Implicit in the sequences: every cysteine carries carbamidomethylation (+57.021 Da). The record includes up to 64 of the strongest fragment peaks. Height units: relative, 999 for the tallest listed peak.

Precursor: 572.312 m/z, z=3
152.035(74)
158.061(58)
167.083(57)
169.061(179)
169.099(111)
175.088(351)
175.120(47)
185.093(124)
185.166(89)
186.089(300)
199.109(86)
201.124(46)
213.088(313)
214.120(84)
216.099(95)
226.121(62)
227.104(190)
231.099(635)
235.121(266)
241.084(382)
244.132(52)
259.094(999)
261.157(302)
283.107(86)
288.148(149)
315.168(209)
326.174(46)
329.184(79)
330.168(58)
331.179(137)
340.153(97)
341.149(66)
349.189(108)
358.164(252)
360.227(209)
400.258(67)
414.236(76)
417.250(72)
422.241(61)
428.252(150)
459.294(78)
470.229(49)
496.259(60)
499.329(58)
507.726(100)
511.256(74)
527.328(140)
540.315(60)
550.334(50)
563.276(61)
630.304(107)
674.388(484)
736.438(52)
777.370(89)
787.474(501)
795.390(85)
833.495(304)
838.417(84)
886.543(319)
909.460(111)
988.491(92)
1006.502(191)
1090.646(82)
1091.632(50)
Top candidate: GQNPEVSGIPSVKQFK
ID confidence: 0.90
Alternatives: nothing close
Modifications: none; Backbone bonds with an ion: 6 of 15; Order taken from the database: G1-Q2, N3-V6, S7-I9, S11-V12, Q14-K16
Assignments: 422.241 y3, 550.334 y4, 736.438 y6, 833.495 y7, 417.250 y7 2+, 1090.646 y10, 186.089 b2, 169.061 b2-NH3, 283.107 b3-NH3

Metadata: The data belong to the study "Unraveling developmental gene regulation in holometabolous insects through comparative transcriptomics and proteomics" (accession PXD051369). Source species: Bombyx mori. The digest was prepared with trypsin. Recorded with HCD fragmentation (instrument: Orbitrap Exploris 480).